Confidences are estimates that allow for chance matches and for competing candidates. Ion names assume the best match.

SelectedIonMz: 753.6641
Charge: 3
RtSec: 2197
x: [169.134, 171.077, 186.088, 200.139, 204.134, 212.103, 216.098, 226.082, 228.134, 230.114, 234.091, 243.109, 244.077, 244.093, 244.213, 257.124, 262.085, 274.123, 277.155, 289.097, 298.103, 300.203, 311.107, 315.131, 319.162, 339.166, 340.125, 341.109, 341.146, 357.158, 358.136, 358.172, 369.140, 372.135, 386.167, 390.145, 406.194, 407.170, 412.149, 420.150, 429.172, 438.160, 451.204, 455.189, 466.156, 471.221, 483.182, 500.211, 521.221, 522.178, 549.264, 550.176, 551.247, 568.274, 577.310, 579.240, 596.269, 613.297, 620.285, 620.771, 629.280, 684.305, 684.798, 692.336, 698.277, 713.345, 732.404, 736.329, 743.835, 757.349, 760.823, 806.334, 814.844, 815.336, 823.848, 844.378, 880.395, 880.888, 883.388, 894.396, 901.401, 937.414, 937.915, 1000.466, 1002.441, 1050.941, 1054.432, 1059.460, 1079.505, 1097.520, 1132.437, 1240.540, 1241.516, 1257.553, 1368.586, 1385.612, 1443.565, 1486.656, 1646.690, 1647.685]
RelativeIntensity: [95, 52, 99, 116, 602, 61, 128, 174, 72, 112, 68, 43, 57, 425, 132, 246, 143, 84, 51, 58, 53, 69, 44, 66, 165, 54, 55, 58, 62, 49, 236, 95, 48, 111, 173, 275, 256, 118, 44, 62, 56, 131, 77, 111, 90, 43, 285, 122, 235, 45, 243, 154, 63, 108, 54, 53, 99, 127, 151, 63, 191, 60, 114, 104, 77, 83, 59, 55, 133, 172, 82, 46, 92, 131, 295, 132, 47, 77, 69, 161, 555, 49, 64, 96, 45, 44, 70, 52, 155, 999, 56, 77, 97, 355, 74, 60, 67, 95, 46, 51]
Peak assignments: 204.134: y2 +GK; 319.162: y3 +N(+0.98); 406.194: y4 +S; 521.221: y5 +D; 620.285: y6 +V; 757.349: y7 +H; 844.378: y8 +S; 901.401: y9 +G; 451.204: y9++; 1000.466: y10 +V; 1097.520: y11 +P; 549.264: y11++; 1257.553: y12 +C(+57.02); 629.280: y12++; 1385.612: y13 +Q; 1486.656: y14 +T; 743.835: y14++; 1646.690: y15 +C(+57.02); 823.848: y15++; 880.395: y16++ +I; 937.414: y17++ +N; 257.124: b3 +AAN; 386.167: b4 +E; 500.211: b5 +N; 613.297: b6 +I; 1002.441: b9 +C(+57.02)TQ; 883.388: y9-H2O; 1079.505: y11-H2O; 620.771: y12-NH3++; 1368.586: y13-NH3; 684.305: y13-H2O++; 684.798: y13-NH3++; 814.844: y15-H2O++; 815.336: y15-NH3++; 369.140: b4-NH3; 483.182: b5-NH3; 596.269: b6-NH3; 1241.516: b11-H2O; 358.172: a4; 186.088: internal AN; 200.139: internal NI-CO; 212.103: internal TQ-H2O; 216.098: internal NE-CO; 226.082: internal NE-H2O; 228.134: internal NI; 230.114: internal TQ; 234.091: internal C(+57.02)T-CO; 244.077: internal C(+57.02)T-H2O; 244.093: internal NE; 262.085: internal C(+57.02)T; 274.123: internal IC(+57.02); 289.097: internal QC(+57.02); 315.131: internal ANE; 340.125: internal NEN-H2O; 357.158: internal C(+57.02)PV; 358.136: internal NEN; 372.135: internal C(+57.02)TQ-H2O; 390.145: internal C(+57.02)TQ; 429.172: internal ANEN; 471.221: internal NENI; 550.176: internal C(+57.02)TQC(+57.02); 577.310: internal PVGSHV; 937.915: y17++ isotope; 1647.685: y15 isotope
Sequence: AANENIC(+57.02)TQC(+57.02)PVGSHVDSN(+0.98)GK (0.99)
Modified residues: carbamidomethylation on C7, carbamidomethylation on C10 and deamidation on N19
Calculated monoisotopic mass: 2257.9692 Da
Precursor mass error: +0.6 ppm
Intensity explained: 79%
Backbone bonds with an ion: 17 of 20
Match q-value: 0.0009
Residues the ladder does not order: A1-N3, G20-K21

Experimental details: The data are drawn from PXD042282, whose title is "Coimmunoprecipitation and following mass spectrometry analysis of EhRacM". The origin of the sample is Entamoeba histolytica HM-1:IMSS. Recorded for this sample: strain: HM-1:IMSS; material: trophozoites; genotype: HA-EhRacM overexpression; treatment: DSP crosslinking; medium: BIS medium; extract: anti-HA co-immunoprecipitation eluate. Enzymatic digestion was performed using trypsin. The mass spectrometer used for acquisition was Orbitrap Fusion Lumos.